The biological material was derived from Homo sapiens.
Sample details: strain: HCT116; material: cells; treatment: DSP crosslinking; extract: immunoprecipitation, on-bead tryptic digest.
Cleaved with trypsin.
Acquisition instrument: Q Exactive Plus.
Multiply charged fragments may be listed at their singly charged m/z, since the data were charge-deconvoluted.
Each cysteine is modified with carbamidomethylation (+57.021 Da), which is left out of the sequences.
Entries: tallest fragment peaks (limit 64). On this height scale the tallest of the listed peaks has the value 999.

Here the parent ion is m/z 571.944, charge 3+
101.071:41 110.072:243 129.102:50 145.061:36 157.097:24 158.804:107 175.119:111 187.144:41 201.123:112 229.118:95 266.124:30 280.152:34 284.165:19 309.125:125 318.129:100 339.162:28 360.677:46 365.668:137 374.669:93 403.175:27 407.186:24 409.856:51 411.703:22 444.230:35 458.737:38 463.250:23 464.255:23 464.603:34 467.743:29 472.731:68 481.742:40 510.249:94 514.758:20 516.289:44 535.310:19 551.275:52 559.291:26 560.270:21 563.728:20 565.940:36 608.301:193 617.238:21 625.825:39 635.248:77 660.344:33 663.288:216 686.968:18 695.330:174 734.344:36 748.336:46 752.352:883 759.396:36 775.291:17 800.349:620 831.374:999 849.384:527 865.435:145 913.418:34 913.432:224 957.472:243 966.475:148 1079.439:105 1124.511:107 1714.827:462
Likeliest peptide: HADHSSLTLGSGSSTTR
Posterior probability: 99%
Modified residues: none
Monoisotopic mass: 1712.8078 Da
Matched intensity: 59%
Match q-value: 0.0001
Protein: E3 ubiquitin-protein ligase HUWE1 (HUWE1, Q7Z6Z7)
Protein positions: 2522-2538
Residues whose order the peaks leave open: H1-S6, S13-T16
Interpreted peaks: 110.07: immonium H, 145.06: internal GS, 175.12: y_1, 201.12: internal SL, 309.13: b_6-H2O^2, 318.13: b_6^2, 339.16: y_7-H2O^2, 365.67: b_7-H2O^2, 374.67: b_7^2, 472.73: b_9-H2O^2, 481.74: b_9^2, 510.25: b_10^2, 551.28: y_5, 565.94: prec-H2O^3, 608.30: y_6, 617.24: b_6-H2O, 635.25: b_6, 695.33: y_7, 734.34: y_8-H2O, 748.34: b_7, 752.35: y_8, 831.37: b_8-H2O, 849.38: b_8, 865.44: y_9, 966.48: y_10